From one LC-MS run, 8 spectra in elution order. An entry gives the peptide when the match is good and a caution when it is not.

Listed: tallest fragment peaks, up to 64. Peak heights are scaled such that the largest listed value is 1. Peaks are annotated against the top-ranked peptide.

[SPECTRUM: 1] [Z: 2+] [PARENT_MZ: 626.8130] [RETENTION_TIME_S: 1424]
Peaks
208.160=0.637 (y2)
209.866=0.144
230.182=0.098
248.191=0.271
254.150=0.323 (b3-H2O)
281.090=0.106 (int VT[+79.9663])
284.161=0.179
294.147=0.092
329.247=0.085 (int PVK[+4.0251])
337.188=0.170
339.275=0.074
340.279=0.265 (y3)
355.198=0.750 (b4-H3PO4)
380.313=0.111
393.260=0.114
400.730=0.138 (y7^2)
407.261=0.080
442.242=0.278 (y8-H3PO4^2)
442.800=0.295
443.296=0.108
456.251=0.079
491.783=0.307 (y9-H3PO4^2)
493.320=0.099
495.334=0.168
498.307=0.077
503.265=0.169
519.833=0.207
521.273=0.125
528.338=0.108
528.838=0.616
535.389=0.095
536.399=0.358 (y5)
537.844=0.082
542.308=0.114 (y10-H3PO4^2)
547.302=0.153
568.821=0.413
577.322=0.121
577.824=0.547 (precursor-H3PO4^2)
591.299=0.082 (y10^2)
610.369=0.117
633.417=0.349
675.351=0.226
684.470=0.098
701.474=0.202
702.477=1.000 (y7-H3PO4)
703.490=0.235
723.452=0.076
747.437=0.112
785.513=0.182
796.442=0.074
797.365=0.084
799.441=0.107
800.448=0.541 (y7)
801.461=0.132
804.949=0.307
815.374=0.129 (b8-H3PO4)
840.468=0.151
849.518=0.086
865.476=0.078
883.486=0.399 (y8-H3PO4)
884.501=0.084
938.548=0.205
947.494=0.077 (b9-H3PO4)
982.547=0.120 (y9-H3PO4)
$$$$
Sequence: ATVT[+79.9663]PS[+79.9663]PVK[+4.0251]GK[+4.0251]
P(correct): 99%
Mods: phosphorylation on T4, phosphorylation on S6, a SILAC label on K9 and a SILAC label on K11; Molecular formula: C48H79[2H]8N13O21P2; Backbone bonds with an ion: 5 of 10

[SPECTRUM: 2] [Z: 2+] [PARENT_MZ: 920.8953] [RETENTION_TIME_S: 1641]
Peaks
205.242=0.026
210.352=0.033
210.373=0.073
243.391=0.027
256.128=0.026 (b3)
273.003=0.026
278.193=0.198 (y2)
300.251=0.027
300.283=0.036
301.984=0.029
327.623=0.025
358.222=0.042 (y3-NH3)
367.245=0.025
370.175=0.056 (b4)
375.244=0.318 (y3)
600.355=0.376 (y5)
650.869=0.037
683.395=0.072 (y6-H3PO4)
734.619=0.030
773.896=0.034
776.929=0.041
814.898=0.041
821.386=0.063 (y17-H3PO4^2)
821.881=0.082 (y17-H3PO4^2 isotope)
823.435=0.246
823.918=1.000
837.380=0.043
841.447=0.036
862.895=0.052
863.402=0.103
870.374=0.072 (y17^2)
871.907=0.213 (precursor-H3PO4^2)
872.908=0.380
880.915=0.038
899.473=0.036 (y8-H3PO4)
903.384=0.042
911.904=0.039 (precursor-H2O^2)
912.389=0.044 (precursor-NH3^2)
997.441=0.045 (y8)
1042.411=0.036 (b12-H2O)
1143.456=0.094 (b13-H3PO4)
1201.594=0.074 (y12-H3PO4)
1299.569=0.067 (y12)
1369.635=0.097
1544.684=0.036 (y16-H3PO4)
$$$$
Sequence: TPGNGDGGSTSET[+79.9663]PQPPR[+6.0201]
P(correct): 85%
Other possibilities: TPGNGDGGSTS[+79.9663]ETPQPPR[+6.0201] 10%
Mods: phosphorylation on T13 and a heavy SILAC label on R18; Molecular formula: C64[13C]6H112N23O33P; Backbone bonds with an ion: 8 of 17

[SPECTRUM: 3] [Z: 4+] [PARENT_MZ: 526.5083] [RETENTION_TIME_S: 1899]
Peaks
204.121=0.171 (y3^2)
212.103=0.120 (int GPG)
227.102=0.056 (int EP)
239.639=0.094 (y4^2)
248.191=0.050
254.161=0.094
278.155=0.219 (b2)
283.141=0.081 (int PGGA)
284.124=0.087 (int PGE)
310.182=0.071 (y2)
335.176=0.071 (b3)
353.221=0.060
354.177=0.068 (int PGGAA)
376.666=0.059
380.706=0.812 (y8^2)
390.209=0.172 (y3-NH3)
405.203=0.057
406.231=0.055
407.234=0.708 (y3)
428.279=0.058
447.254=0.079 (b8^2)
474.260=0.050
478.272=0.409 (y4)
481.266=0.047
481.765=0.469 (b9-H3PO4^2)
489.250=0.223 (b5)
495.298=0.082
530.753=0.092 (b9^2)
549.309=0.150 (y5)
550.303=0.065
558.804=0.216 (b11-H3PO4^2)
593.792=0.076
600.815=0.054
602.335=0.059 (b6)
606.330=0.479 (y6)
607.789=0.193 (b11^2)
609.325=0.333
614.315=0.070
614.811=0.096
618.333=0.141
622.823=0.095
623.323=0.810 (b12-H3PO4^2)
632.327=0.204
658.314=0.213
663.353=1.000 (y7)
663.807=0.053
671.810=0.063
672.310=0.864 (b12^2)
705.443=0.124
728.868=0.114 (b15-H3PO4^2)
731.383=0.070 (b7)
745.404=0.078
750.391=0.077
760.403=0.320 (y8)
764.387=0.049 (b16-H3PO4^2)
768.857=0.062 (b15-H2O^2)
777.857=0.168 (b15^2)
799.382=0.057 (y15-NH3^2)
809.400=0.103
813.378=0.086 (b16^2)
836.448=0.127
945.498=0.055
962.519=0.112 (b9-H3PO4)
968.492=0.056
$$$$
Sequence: R[+6.0201]DGPGLER[+6.0201]S[+79.9663]PGEPGGAAPER[+6.0201]
P(correct): 99%
Mods: a heavy SILAC label on R1, a heavy SILAC label on R8, phosphorylation on S9 and a heavy SILAC label on R20; Molecular formula: C64[13C]18H134N29O33P; Backbone bonds with an ion: 15 of 19

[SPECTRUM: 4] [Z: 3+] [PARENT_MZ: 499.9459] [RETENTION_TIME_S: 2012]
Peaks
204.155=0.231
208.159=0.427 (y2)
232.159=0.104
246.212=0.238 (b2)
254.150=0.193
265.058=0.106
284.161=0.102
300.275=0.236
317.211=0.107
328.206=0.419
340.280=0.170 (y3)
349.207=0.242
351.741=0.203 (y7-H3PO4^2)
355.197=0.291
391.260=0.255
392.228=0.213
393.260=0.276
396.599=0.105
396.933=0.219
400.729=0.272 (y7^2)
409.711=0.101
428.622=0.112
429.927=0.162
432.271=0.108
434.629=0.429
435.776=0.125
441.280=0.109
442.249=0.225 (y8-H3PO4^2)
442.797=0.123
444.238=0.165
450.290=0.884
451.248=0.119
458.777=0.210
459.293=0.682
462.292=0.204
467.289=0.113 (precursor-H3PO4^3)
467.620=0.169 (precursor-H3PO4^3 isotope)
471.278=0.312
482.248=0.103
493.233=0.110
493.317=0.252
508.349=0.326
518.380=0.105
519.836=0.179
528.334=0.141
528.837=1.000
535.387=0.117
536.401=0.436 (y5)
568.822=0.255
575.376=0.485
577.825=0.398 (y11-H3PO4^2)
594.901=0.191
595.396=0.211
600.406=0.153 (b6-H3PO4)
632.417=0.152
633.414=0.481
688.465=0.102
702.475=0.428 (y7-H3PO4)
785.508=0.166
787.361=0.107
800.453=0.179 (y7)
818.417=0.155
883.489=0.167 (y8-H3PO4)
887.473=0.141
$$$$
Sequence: LK[+4.0251]ATVT[+79.9663]PS[+79.9663]PVK[+4.0251]GK[+4.0251]
P(correct): 95%
Mods: a SILAC label on K2, phosphorylation on T6, phosphorylation on S8, a SILAC label on K11 and a SILAC label on K13; Molecular formula: C60H98[2H]12N16O23P2; Backbone bonds with an ion: 5 of 12

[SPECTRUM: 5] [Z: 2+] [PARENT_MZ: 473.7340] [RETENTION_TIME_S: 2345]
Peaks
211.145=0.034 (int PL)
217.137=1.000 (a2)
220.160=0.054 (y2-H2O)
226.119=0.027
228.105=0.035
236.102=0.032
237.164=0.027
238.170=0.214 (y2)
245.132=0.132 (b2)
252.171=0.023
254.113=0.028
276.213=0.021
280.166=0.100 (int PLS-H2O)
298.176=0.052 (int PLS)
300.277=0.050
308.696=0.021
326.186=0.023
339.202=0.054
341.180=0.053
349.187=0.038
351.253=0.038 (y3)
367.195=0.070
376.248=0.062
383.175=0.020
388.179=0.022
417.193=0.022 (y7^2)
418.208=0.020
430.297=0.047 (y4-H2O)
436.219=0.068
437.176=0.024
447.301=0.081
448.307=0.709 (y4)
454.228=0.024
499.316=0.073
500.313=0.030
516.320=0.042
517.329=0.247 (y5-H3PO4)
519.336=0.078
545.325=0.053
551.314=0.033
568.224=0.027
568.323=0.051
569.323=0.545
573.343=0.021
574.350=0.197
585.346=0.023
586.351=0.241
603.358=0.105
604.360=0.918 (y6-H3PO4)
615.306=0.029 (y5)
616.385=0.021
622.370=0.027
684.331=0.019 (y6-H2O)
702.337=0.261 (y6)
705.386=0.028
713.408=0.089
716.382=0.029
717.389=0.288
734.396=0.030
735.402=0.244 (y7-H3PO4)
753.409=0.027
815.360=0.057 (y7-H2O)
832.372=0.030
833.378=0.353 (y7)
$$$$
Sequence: IMSS[+79.9663]PLSK[+4.0251]
P(correct): 99%
Mods: phosphorylation on S4 and a SILAC label on K8; Molecular formula: C37H64[2H]4N9O15PS; Backbone bonds with an ion: 6 of 7

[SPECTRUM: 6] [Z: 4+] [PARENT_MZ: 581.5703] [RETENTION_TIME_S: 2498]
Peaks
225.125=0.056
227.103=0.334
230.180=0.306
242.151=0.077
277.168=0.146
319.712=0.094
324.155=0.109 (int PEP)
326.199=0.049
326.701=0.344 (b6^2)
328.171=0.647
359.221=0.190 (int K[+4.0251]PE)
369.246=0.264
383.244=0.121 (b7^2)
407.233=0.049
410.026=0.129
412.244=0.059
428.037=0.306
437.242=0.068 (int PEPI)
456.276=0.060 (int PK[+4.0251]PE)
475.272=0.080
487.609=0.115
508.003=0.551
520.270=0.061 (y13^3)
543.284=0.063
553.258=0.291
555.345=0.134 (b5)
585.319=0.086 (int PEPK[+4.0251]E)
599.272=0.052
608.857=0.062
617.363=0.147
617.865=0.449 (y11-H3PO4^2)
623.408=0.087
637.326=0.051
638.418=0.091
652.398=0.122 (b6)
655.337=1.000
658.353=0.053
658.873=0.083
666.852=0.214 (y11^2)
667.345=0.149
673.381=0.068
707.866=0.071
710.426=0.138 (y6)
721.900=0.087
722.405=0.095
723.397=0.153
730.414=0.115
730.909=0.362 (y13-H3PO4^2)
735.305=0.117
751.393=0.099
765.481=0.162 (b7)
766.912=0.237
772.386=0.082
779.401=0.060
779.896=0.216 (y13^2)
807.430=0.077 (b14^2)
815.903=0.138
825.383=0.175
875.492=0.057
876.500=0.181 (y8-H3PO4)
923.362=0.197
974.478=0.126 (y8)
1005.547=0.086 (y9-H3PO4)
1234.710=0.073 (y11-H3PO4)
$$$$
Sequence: VPK[+4.0251]PEPIPEPK[+4.0251]EPS[+79.9663]PEK[+4.0251]NSK[+4.0251]
P(correct): 80%
Other possibilities: VPK[+4.0251]PEPIPEPK[+4.0251]EPSPEK[+4.0251]NS[+79.9663]K[+4.0251] 5%

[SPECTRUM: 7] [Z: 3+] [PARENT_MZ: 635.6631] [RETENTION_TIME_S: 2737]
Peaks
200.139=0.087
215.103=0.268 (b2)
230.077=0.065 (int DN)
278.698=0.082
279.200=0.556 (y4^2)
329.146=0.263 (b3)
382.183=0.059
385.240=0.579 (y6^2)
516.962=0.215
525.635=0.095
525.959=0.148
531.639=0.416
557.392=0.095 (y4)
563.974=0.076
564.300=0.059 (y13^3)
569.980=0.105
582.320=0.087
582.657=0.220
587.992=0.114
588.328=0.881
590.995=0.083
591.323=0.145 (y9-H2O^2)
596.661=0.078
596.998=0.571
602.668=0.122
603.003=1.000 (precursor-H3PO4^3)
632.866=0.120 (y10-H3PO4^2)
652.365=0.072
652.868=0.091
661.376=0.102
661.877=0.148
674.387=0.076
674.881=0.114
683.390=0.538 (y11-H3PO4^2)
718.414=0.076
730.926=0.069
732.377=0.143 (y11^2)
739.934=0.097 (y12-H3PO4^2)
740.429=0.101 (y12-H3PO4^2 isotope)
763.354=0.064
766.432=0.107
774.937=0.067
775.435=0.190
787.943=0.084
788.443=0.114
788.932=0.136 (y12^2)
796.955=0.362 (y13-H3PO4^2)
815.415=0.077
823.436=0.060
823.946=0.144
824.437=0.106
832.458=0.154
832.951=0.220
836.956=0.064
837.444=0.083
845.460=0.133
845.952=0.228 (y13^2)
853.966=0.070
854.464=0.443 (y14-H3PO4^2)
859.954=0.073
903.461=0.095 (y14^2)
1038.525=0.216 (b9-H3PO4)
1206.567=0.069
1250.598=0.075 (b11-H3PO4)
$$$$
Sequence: VDNLTYR[+6.0201]TS[+79.9663]PDTLR[+6.0201]R[+6.0201]
P(correct): 75%
Other possibilities: VDNLTYR[+6.0201]T[+79.9663]SPDTLR[+6.0201]R[+6.0201] 5%

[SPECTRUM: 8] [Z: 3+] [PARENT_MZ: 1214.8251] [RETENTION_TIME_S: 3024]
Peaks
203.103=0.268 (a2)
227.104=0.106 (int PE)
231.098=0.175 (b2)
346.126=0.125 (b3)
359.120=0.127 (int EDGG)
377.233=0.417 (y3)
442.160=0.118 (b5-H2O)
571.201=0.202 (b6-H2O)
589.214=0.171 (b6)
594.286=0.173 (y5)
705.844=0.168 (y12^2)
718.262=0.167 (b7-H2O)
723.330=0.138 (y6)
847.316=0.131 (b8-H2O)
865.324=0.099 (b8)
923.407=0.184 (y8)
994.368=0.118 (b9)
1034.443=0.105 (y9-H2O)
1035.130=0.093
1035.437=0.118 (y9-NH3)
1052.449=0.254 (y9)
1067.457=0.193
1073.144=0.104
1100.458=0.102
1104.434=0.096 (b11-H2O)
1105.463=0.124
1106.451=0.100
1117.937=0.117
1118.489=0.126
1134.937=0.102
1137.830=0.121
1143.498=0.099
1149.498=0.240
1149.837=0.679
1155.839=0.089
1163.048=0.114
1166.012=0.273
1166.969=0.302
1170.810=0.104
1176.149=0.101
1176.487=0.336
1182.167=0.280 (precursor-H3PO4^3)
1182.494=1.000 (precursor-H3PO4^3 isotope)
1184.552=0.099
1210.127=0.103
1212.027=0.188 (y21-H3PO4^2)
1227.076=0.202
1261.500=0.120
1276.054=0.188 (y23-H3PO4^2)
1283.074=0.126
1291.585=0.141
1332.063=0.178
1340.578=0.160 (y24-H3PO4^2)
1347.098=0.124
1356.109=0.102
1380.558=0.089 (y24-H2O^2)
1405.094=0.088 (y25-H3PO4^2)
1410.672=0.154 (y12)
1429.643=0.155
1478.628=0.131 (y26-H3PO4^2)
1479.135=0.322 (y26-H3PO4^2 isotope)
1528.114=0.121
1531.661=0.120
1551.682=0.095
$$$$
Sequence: TEDGGEFEEGASENNAK[+4.0251]ES[+79.9663]S[+79.9663]PEK[+4.0251]EAEEGC[+57.0215]PEK[+4.0251]
P(correct): 50%
Other possibilities: TEDGGEFEEGAS[+79.9663]ENNAK[+4.0251]ESS[+79.9663]PEK[+4.0251]EAEEGC[+57.0215]PEK[+4.0251] 30%; TEDGGEFEEGAS[+79.9663]ENNAK[+4.0251]ES[+79.9663]SPEK[+4.0251]EAEEGC[+57.0215]PEK[+4.0251] 5%

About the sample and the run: The analysed material came from Homo sapiens. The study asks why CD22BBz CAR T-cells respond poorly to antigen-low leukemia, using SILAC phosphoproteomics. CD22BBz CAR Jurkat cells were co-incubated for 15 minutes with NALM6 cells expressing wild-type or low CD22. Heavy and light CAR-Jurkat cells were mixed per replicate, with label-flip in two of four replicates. Experimental condition: strain: Jurkat (CD22BBz CAR clone) co-incubated with NALM6; material: cells; time: 15 min co-incubation; extract: phosphopeptides (TiO2 and Fe-NTA enrichment); fraction: high pH fraction 5. Proteolysis was carried out with trypsin. Mass spectrometer: Q Exactive HF-X. Fragmentation method: HCD.